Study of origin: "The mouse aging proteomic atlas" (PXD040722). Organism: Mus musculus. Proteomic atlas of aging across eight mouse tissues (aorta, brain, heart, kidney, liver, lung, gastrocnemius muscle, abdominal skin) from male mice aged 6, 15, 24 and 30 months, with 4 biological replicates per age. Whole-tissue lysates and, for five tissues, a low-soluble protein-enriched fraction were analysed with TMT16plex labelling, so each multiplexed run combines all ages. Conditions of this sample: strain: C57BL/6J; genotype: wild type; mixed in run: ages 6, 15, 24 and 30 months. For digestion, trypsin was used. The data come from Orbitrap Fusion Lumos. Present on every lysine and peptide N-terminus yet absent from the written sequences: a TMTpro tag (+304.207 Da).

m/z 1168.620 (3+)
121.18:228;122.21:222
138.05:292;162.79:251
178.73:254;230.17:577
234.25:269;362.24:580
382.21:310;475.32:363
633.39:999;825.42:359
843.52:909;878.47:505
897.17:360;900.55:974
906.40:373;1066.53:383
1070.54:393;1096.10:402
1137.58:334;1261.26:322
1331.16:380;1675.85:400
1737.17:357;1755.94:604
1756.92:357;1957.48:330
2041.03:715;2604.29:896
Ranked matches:
1. GLTGPIGPP(ox)GPAGAP(ox)GDKGEAGPSGPP(ox)GPTGAR - 30%
2. something else - 70%
Matched peaks:
633.39,b4
900.55,b7
843.52,b6
2604.29,y26
2041.03,y19
1755.94,y16
362.24,b1
878.47,y16 2+
1066.53,y12
1331.16,y27 2+
475.32,b2
825.42,y9